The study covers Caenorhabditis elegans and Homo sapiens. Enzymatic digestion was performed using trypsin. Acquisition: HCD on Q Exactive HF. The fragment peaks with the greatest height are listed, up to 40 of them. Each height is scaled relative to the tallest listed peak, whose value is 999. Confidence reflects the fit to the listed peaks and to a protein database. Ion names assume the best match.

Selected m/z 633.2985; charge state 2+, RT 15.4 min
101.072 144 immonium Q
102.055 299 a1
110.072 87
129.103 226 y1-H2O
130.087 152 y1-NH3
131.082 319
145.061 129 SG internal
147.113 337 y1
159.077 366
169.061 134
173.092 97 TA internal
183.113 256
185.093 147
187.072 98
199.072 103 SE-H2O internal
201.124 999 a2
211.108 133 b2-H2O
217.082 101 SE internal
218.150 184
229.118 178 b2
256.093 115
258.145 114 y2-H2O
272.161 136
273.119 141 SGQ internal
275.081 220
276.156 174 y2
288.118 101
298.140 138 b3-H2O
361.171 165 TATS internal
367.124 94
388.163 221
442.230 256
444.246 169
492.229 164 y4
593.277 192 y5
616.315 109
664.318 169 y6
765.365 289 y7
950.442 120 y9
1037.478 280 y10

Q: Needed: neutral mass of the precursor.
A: Take the m/z, subtract 1.00728, multiply what remains by 2, and you get 1264.582 Da.

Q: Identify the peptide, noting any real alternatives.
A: EVSGQTATSEEK
Chance of being right: 0.99
Not ruled out: none in contention

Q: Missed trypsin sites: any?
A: No, none.